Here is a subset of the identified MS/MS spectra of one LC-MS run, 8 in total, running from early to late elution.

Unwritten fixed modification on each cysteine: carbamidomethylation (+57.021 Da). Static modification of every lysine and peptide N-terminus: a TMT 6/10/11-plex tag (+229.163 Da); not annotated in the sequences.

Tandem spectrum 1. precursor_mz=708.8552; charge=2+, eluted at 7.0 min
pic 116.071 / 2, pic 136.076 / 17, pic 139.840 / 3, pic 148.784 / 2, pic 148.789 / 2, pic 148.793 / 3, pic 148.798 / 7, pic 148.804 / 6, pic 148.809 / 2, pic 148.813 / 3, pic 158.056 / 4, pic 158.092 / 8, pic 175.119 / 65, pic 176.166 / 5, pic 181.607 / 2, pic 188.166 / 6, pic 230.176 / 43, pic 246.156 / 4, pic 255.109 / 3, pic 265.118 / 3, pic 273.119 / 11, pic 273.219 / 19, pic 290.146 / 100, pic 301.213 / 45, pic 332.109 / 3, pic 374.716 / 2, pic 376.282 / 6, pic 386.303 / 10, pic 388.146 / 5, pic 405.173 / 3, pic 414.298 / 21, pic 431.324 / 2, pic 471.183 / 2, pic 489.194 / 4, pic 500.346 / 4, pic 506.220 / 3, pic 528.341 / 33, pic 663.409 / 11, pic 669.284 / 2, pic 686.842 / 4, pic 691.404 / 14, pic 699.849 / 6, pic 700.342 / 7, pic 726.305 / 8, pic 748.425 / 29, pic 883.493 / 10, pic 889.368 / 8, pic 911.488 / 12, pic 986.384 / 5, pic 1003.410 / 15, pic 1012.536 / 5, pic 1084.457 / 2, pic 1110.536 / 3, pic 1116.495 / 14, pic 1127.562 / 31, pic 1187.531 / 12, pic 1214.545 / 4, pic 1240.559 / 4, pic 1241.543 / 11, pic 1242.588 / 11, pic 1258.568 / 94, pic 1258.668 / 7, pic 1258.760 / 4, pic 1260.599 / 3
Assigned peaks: 136.08 (imm Y) | 158.09 (y1-NH3) | 175.12 (y1) | 265.12 (int YT) | 273.12 (y2-NH3) | 290.15 (y2) | 332.11 (int TDD) | 388.15 (y3-NH3) | 405.17 (y3) | 489.19 (y4-NH3) | 506.22 (y4) | 669.28 (y5) | 691.40 (b4) | 699.85 (prec-H2O 2+) | 700.34 (prec-NH3 2+) | 726.31 (y6) | 748.43 (b5) | 883.49 (a6) | 889.37 (y7) | 911.49 (b6) | 986.38 (y8-NH3) | 1003.41 (y8) | 1012.54 (b7) | 1110.54 (b8-NH3) | 1116.50 (y9) | 1127.56 (b8) | 1242.59 (b9)
Suggested sequence: AINYGYTDDR (prob. 0.99)
Molecular formula: C59[13C]4H94N15[15N]O21
Cleavages seen: 9 of 9
Stretches of unproven order: none

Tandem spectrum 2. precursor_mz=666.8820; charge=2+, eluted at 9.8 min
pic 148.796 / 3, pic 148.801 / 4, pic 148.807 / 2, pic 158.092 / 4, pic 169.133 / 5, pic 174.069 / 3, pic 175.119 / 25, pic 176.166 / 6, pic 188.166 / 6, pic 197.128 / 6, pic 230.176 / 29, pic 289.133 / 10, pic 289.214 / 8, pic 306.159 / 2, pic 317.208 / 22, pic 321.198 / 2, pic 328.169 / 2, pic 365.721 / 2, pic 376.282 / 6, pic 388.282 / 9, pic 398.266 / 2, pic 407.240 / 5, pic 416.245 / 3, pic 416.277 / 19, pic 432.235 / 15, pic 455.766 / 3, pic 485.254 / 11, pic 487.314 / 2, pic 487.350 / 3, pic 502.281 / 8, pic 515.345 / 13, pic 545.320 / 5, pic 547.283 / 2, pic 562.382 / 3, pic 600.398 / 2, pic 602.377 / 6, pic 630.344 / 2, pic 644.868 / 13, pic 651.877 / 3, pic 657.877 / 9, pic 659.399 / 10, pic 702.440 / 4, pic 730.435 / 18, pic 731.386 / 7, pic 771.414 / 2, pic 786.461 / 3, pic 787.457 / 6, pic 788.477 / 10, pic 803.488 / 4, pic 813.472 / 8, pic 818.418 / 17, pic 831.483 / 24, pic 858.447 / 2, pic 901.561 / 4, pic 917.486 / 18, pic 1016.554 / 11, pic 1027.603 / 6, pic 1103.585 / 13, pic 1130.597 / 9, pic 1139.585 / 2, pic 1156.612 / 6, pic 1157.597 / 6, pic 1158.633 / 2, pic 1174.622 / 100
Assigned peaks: 158.09 (y1-NH3) | 169.13 (int PV-CO) | 175.12 (y1) | 197.13 (int PV) | 289.13 (y2-NH3) | 306.16 (y2) | 317.21 (b1) | 328.17 (int PVM) | 388.28 (a2) | 398.27 (b2-H2O) | 416.28 (b2) | 485.25 (y4-NH3) | 487.35 (a3) | 502.28 (y4) | 515.35 (b3) | 602.38 (b4) | 657.88 (prec-H2O 2+) | 659.40 (b5) | 702.44 (a6) | 730.44 (b6) | 731.39 (y7) | 803.49 (a7) | 813.47 (b7-H2O) | 818.42 (y8) | 831.48 (b7) | 917.49 (y9) | 1016.55 (y10) | 1027.60 (b9) | 1158.63 (b10)
Suggested sequence: SVVSGATPVMR (prob. 0.99)
Molecular formula: C54[13C]4H102N15[15N]O17S
Cleavages seen: 9 of 10
Stretches of unproven order: P8-V9

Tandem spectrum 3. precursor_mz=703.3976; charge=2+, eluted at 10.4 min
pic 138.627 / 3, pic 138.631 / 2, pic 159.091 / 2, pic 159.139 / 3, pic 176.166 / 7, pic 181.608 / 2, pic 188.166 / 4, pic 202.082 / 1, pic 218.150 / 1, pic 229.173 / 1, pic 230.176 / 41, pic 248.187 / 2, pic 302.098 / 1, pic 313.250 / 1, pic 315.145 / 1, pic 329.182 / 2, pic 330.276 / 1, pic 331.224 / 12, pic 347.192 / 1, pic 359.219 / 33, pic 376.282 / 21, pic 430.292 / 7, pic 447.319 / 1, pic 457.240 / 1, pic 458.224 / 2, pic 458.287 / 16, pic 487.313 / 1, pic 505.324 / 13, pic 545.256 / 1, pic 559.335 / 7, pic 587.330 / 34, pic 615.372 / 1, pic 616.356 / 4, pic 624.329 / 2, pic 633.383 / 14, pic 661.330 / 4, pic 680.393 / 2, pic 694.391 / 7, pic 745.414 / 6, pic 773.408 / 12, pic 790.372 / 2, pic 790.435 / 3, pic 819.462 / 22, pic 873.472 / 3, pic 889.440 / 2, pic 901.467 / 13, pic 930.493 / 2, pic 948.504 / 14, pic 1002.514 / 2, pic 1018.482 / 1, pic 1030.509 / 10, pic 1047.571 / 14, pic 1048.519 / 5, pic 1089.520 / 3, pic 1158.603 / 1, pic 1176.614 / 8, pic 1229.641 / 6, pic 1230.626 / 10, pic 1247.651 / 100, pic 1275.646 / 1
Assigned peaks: 159.09 (imm W) | 315.15 (int WQ) | 331.22 (a1) | 359.22 (b1) | 376.28 (y1) | 430.29 (a2) | 458.29 (b2) | 487.31 (y2-H2O) | 505.32 (y2) | 559.34 (a3) | 587.33 (b3) | 615.37 (y3-H2O) | 616.36 (y3-NH3) | 633.38 (y3) | 694.39 (prec-H2O 2+) | 745.41 (a4) | 773.41 (b4) | 819.46 (y4) | 873.47 (a5) | 901.47 (b5) | 930.49 (y5-H2O) | 948.50 (y5) | 1002.51 (a6) | 1030.51 (b6) | 1047.57 (y6)
Suggested sequence: EVEWQEK (prob. 0.99)
Molecular formula: C58[13C]8H102N12[15N]2O19
Cleavages seen: 6 of 6
Stretches of unproven order: none

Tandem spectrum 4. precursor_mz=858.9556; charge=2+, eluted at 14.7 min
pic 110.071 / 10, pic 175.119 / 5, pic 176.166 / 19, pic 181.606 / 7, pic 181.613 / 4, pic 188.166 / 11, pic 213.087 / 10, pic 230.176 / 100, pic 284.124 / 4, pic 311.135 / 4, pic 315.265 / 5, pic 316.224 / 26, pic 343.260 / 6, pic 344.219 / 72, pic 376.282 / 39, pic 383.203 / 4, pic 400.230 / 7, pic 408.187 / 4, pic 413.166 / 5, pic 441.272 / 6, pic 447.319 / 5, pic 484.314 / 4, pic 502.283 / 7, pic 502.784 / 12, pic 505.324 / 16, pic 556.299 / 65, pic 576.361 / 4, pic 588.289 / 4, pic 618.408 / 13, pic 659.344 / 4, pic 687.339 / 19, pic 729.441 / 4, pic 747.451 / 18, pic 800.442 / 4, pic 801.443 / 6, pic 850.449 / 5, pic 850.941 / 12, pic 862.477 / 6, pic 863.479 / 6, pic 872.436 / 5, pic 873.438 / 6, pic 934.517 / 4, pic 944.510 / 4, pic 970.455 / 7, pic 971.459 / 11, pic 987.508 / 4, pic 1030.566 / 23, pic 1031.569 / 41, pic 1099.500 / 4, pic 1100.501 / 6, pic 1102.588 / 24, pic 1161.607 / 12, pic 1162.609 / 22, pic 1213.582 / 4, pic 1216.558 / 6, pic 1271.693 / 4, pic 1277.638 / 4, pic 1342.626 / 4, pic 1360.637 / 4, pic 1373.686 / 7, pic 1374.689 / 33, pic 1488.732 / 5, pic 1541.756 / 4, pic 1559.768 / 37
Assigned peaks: 213.09 (int PD) | 316.22 (a1) | 344.22 (b1) | 376.28 (y1) | 441.27 (b2) | 505.32 (y2) | 556.30 (b3) | 618.41 (y3) | 659.34 (a4) | 687.34 (b4) | 729.44 (y4-H2O) | 747.45 (y4) | 850.45 (prec-NH3 2+) | 862.48 (y5) | 863.48 (y5 isotope) | 970.46 (b7) | 1030.57 (y7) | 1099.50 (b8) | 1161.61 (y8) | 1373.69 (y10)
Suggested sequence: NPDMPADELEK (prob. 0.99)
Molecular formula: C68[13C]8H123N15[15N]2O25S
Cleavages seen: 9 of 10
Stretches of unproven order: P5-A6

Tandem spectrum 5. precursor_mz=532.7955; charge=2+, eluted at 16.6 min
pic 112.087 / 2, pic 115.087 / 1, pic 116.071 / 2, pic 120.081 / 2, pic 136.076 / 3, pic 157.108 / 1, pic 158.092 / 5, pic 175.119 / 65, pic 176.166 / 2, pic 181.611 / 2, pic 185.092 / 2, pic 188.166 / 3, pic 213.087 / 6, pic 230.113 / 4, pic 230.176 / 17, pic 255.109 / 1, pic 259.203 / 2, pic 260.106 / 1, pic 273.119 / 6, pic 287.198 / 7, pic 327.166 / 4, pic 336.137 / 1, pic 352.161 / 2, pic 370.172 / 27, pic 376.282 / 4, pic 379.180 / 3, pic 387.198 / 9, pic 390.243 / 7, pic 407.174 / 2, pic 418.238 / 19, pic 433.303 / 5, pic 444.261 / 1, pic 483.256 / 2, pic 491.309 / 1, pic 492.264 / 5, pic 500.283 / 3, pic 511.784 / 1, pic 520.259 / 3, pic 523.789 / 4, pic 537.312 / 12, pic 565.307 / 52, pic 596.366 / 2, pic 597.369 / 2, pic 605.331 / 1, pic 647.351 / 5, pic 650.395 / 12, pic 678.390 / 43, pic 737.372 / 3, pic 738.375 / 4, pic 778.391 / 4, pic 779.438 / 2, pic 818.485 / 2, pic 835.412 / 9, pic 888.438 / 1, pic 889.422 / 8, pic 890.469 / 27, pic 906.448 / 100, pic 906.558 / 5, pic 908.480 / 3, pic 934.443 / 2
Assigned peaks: 112.09 (imm R-NH3) | 120.08 (imm F) | 157.11 (y1-H2O) | 158.09 (y1-NH3) | 175.12 (y1) | 185.09 (int PD-CO) | 213.09 (int PD) | 273.12 (y2-NH3) | 370.17 (y3-NH3) | 387.20 (y3) | 483.26 (y4-NH3) | 500.28 (y4) | 523.79 (prec-H2O 2+) | 647.35 (y5) | 678.39 (b4) | 778.39 (y6) | 890.47 (b6)
Suggested sequence: GMFLPDR (prob. 0.98)
Molecular formula: C45[13C]4H78N11[15N]O12S
Cleavages seen: 5 of 6
Stretches of unproven order: P5-D6

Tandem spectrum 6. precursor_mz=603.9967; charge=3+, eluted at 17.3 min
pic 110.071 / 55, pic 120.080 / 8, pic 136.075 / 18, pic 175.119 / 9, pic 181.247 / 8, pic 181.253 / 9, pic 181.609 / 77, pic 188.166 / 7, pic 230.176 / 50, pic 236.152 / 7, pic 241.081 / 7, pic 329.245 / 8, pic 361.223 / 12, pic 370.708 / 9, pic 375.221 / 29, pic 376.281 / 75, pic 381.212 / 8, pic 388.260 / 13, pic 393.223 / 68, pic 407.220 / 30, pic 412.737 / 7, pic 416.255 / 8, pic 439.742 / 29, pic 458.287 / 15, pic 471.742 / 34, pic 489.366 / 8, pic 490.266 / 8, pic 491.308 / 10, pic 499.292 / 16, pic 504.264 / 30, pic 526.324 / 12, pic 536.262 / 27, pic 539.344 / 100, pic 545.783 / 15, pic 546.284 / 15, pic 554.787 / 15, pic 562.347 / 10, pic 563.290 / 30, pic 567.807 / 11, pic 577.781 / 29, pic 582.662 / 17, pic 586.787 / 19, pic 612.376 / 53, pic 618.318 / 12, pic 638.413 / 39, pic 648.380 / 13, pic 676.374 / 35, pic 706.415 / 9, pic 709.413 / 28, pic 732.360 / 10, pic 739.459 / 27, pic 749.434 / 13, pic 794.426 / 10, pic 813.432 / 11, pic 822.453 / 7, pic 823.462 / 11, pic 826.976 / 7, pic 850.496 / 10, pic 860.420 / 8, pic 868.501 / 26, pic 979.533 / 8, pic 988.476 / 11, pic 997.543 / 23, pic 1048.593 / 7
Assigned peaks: 120.08 (imm F) | 329.25 (b1) | 376.28 (y1) | 458.29 (b2) | 491.31 (y2) | 562.35 (y3) | 618.32 (b3) | 709.41 (y4) | 732.36 (b4) | 860.42 (b5) | 988.48 (b6)
Suggested sequence: VECNQQIFADK (prob. 0.90)
Molecular formula: C73[13C]8H130N18[15N]2O24S
Cleavages seen: 10 of 10
Stretches of unproven order: none

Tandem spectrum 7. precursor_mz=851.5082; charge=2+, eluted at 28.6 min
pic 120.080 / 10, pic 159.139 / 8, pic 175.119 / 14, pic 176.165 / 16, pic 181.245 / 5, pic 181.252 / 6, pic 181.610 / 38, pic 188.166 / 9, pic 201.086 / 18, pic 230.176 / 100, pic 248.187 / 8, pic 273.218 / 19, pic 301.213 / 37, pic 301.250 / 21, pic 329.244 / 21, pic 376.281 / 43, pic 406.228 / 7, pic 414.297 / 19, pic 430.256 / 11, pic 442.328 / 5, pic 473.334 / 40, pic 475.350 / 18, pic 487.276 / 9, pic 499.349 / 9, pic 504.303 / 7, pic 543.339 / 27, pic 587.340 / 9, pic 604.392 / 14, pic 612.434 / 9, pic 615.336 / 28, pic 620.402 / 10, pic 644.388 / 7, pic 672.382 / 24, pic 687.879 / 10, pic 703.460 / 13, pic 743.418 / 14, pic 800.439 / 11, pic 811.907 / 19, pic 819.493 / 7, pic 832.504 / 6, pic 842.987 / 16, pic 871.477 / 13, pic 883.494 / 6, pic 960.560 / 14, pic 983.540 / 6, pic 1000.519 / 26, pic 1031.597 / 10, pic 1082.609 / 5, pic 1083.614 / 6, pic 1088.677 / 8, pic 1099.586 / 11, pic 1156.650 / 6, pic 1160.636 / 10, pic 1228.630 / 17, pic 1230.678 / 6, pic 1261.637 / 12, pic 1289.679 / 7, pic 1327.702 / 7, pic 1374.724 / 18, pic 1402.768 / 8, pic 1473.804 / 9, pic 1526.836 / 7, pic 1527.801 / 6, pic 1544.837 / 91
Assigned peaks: 120.08 (imm F) | 273.22 (a1) | 301.21 (b1) | 376.28 (y1) | 430.26 (b2) | 473.33 (y2) | 487.28 (b3) | 587.34 (a4) | 615.34 (b4) | 620.40 (y3) | 842.99 (prec-NH3 2+) | 983.54 (b8) | 1082.61 (b9) | 1083.61 (b9 isotope)
Suggested sequence: AEGQPVATVFPK (prob. 0.99)
Molecular formula: C73[13C]8H130N16[15N]2O21
Cleavages seen: 8 of 11
Stretches of unproven order: P5-T8
Probable co-eluting peptide: ALEEAGAEVEVK (2+, m/z 851.99): 414.30 (b2) | 475.35 (y2) | 543.34 (b3) | 604.39 (y3) | 672.38 (b4) | 703.46 (y4) | 743.42 (b5) | 800.44 (b6) | 832.50 (y5) | 871.48 (b7) | 960.56 (y7) | 1000.52 (b8) | 1031.60 (y8) | 1327.70 (b11) | 1402.77 (y11)

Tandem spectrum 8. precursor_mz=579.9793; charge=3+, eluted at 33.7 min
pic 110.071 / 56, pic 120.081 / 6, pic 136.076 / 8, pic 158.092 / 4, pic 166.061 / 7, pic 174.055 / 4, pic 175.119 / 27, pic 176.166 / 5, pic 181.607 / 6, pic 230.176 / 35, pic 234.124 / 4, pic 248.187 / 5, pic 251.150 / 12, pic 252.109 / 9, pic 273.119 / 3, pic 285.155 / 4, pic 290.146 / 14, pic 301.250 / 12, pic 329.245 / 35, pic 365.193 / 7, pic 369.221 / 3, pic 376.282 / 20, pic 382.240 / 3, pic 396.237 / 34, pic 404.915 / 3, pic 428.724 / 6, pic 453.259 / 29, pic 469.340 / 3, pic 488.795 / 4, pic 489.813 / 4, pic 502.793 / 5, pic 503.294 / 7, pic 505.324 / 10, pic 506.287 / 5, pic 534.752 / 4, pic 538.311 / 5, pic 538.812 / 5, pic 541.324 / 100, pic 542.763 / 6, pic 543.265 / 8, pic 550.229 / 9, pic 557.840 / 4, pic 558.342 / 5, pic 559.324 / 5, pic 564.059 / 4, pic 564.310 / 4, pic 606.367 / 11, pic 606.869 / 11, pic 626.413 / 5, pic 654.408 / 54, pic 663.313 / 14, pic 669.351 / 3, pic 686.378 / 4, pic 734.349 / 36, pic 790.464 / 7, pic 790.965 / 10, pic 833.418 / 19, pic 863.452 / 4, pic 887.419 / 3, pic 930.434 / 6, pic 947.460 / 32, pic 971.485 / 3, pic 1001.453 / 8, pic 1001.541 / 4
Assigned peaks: 110.07 (imm H) | 158.09 (y1-NH3) | 175.12 (y1) | 251.15 (int IH) | 252.11 (int HN) | 273.12 (y2-NH3) | 285.16 (int NVA) | 290.15 (y2) | 365.19 (int IHN) | 396.24 (b5 2+) | 453.26 (b6 2+) | 502.79 (b7 2+) | 538.31 (b8 2+) | 538.81 (b8 2+ isotope) | 542.76 (y9 2+) | 543.27 (y9 2+ isotope) | 550.23 (y4) | 654.41 (b4) | 663.31 (y5) | 734.35 (y6) | 833.42 (y7) | 930.43 (y8-NH3) | 947.46 (y8)
Suggested sequence: VPDIHNVALMEDR (prob. 0.99)
Molecular formula: C72[13C]4H125N20[15N]O23S
Cleavages seen: 8 of 12
Stretches of unproven order: V1-I4, M10-E11

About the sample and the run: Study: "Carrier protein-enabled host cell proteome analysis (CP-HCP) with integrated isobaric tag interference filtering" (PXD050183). organism=Escherichia coli. The sample: strain: DH5-alpha; material: cell lysate digest; medium: LB broth. Protein cleavage by trypsin. Note that the data were acquired on Orbitrap Fusion with HCD fragmentation.